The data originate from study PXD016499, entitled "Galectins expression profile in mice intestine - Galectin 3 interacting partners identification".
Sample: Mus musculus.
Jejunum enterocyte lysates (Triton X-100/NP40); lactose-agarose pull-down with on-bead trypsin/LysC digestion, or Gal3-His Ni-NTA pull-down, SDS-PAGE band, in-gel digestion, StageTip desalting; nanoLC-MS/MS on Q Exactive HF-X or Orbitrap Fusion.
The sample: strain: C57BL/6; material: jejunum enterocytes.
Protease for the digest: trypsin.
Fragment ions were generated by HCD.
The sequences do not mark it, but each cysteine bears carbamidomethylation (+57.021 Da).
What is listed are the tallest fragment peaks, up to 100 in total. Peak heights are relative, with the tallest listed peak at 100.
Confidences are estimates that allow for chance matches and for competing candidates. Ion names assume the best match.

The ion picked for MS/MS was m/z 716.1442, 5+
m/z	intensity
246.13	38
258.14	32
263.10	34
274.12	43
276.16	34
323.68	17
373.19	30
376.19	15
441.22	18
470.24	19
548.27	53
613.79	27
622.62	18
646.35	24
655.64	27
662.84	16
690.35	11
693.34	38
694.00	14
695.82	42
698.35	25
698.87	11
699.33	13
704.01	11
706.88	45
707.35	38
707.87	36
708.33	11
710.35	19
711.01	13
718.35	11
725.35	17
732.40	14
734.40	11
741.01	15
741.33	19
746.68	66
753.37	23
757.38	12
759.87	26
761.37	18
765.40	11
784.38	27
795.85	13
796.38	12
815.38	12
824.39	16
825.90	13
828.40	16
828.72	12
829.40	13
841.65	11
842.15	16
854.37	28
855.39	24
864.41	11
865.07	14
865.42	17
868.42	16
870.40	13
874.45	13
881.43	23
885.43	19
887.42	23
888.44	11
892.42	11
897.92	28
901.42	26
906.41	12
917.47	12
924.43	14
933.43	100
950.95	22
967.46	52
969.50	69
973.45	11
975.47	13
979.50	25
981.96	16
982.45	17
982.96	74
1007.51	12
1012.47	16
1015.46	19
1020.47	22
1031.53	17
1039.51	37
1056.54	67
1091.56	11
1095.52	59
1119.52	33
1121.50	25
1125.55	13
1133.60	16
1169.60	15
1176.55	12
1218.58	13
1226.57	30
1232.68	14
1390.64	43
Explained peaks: int LC-28 246.13; y2-18 258.14; int LC 274.12; y2 276.16; y5(2+) 323.68; int LQM 373.19; b9(2+) 548.27; b10(2+) 613.79; y17(3+) 622.62; y5 646.35; y18(3+) 655.64; y19(3+) 693.34; y13(2+) 695.82; b12-18(2+) 741.33; y20(3+) 746.68; y14(2+) 759.87; y6 761.37; y21(3+) 784.38; y15-18(2+) 815.38; y15(2+) 824.39; b7 854.37; y16(2+) 897.92; y17-18(2+) 924.43; y17(2+) 933.43; b8 967.46; y18(2+) 982.96; y19-64(2+) 1007.51; y9 1020.47; b9-64 1031.53; y19(2+) 1039.51; b9 1095.52; y20(2+) 1119.52; y10 1121.50; b10 1226.57; y13 1390.64
ID: DVM[Oxidation]QNHLLQMLCLVAM[Oxidation]EKPATTGSDDVRDEK, probability 0.99
Chemical formula: C147H246N42O53S4; Calculated mass: 3575.6728 Da; Explained intensity: 50%; Backbone bonds with an ion: 17 of 30; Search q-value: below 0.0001; Protein match: Glucose-6-phosphate 1-dehydrogenase X (G6pdx, Q00612); Position in protein: 258-288; Taxon: Mus musculus; Order taken from the database: D1-L7, P19-T21, G23-D25, V27-D29, E30-K31